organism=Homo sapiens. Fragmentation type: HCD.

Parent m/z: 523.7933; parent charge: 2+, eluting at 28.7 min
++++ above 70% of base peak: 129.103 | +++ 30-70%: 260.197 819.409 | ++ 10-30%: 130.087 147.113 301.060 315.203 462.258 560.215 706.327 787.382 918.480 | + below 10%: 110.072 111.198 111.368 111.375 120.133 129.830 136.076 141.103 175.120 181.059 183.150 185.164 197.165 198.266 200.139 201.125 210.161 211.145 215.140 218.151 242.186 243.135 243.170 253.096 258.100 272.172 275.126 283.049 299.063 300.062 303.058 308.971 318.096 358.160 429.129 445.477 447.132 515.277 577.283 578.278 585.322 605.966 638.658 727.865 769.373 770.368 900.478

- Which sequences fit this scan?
  KVIEDFPAK - 90%

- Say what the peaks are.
  129.103 → y1-H2O
130.087 → y1-NH3
147.113 → y1
200.139 → y2-H2O
201.125 → y2-NH3
210.161 → b2-H2O
211.145 → b2-NH3
218.151 → y2
315.203 → y3
358.160 → internal IED
515.277 → prec-NH3^2
585.322 → b5
706.327 → y6
819.409 → y7
900.478 → b8
918.480 → y8

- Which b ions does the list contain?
  b5 and b8.

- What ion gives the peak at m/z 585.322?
  m/z 585.322, ion b5, the first 5 residues (KVIED), charge 1+.

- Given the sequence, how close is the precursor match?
  The theoretical m/z is 523.7977, which gives an error of -8.4 ppm.